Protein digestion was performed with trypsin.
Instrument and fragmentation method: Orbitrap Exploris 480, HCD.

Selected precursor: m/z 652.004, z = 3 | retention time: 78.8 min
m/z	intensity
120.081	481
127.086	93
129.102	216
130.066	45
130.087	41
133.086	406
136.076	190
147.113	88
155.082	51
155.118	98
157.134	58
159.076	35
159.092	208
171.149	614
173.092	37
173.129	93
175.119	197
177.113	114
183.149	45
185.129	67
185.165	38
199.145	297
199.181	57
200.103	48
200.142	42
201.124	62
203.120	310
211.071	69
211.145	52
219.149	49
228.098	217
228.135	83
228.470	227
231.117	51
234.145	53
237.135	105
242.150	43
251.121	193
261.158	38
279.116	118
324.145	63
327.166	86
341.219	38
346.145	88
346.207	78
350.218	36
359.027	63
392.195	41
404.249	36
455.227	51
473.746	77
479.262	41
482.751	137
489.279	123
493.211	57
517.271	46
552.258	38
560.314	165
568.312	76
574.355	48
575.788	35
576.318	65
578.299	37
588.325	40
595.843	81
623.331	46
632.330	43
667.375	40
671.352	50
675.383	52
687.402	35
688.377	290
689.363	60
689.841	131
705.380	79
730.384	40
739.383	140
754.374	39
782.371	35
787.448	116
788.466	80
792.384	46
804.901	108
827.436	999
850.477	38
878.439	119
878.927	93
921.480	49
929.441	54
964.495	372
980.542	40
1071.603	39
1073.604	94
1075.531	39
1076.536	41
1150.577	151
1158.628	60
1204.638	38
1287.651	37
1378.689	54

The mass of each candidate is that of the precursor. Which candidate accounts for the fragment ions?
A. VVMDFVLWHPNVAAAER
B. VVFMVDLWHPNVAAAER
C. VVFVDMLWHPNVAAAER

Best fit: B

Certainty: confident, 99%
Marked peaks: 120.081 -> immonium F, 159.092 -> immonium W, 171.149 -> a2, 175.119 -> y1, 199.145 -> b2, 242.150 -> VAA internal, 251.121 -> FM-CO internal, 279.116 -> FM internal, 324.145 -> WH internal, 346.207 -> b3, 473.746 -> y9-H2O 2+, 482.751 -> y9 2+, 493.211 -> FMVD internal, 517.271 -> y5, 552.258 -> DLWH internal, 575.788 -> y10 2+, 576.318 -> b5, 623.331 -> y11-H2O 2+, 632.330 -> y11 2+, 689.841 -> y12 2+, 730.384 -> y7, 739.383 -> y13 2+, 804.901 -> y14 2+, 827.436 -> y8, 878.439 -> y15 2+, 964.495 -> y9, 1150.577 -> y10, 1378.689 -> y12
Looks chimeric with: VMDGLLVIAMNK/2 at m/z 652.36, with 147.113 -> y1, 231.117 -> b2, 346.145 -> b3, 392.195 -> y3, 675.383 -> y6, 788.466 -> y7, 1073.604 -> y10, 1204.638 -> y11